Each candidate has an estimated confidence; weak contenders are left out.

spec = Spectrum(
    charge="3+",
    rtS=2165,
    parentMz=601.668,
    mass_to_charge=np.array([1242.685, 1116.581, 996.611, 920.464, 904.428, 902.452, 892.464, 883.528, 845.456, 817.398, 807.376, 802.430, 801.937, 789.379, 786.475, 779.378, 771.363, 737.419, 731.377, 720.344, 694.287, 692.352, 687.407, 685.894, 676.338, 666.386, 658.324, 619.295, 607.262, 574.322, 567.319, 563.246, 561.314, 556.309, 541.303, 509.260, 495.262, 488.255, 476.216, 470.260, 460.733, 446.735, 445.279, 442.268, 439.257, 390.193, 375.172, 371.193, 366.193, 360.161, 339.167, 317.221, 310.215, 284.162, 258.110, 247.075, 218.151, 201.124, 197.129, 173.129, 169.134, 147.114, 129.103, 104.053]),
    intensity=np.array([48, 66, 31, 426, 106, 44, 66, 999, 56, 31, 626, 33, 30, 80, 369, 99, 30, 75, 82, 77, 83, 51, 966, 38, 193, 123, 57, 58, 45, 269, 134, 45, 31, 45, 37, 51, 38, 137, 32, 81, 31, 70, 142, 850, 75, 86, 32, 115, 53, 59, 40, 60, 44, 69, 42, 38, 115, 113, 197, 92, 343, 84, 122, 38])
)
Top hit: ISTMKDMLPVLEQVAK - 99%
Mods: none | Formula: C79H139N19O24S2 | Calculated monoisotopic mass: 1801.9682 Da | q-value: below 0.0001 | Protein: Chaperonin GroEL (groEL, Q72AL6) | Residues: 227-242 | Stretches of unproven order: T3-M4
Peaks accounted for:
104.053: imm M
129.103: y1-H2O
147.114: y1
169.134: int(PV-CO)
173.129: a2
197.129: int(PV)
201.124: b2
218.151: y2
247.075: int(DM)
258.110: int(EQ)
284.162: b3-H2O
310.215: int(LPV)
317.221: y3
360.161: int(DML)
371.193: int(LEQ)
375.172: int(MKD)
439.257: int(PVLE)
442.268: y8 2+
445.279: y4
460.733: b8 2+
470.260: int(VLEQ)
476.216: int(TMKD)
488.255: int(KDML)
509.260: b9 2+
556.309: y5-H2O
561.314: b5
567.319: int(PVLEQ)
574.322: y5
658.324: b6-H2O
666.386: int(PVLEQV)
676.338: b6
685.894: y12 2+
687.407: y6
779.378: a7
786.475: y7
801.937: y14 2+
807.376: b7
845.456: y15 2+
883.528: y8
892.464: a8
902.452: b8-H2O
920.464: b8
996.611: y9
1116.581: b10
1242.685: y11

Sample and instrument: Organisms in this study: Nitratidesulfovibrio vulgaris str. Hildenborough and Methanococcus maripaludis S2. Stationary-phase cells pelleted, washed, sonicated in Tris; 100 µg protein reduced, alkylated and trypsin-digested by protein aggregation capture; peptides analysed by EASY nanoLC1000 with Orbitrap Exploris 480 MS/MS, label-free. The sample: material: whole cells; medium: CCMA medium, anaerobic, 37 °C; time: stationary phase. The protein sample was treated with trypsin for digestion. Instrument: Orbitrap Exploris 480; fragmentation: HCD.